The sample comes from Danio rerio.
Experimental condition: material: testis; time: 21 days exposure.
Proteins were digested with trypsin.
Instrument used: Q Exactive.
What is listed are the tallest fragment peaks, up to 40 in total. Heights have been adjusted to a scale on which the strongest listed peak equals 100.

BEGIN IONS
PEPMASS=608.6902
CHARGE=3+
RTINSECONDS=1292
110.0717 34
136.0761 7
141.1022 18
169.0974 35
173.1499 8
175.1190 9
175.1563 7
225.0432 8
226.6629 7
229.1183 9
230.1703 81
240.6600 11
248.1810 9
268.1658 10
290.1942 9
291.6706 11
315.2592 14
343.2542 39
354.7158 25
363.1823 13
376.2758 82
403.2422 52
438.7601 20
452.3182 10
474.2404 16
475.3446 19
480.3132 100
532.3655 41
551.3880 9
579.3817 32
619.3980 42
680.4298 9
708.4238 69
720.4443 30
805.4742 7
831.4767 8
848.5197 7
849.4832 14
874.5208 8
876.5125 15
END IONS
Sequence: [TMT6plex]-LHVEPAVETSGVK[TMT6plex]
Estimated probability: 99%
PTMs: a TMT 6/10/11-plex tag on the N-terminus and a TMT 6/10/11-plex tag on K13
Mass error: -3.9 ppm
Matched intensity: 89%
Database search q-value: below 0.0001
Protein match: Filamin-A isoform X1 (flna, A0A8M3AYA1)
Species: Danio rerio
Order not shown by the fragments: none
Interpreted peaks: 376.2758: y1, 475.3446: y2, 532.3655: y3, 619.3980: y4, 720.4443: y5, 849.4832: y6, 343.2542: b1, 480.3132: b2, 240.6600: b2 2+, 579.3817: b3, 290.1942: b3 2+, 708.4238: b4, 354.7158: b4 2+, 805.4742: b5, 403.2422: b5 2+, 876.5125: b6, 438.7601: b6 2+, 831.4767: y6-H2O, 315.2592: a1, 452.3182: a2, 551.3880: a3, 680.4298: a4, 848.5197: a6, 141.1022: PA-CO internal, 169.0974: PA internal, 229.1183: VE internal, 268.1658: PAV internal, 110.0717: imm. H, 230.1703: intact tag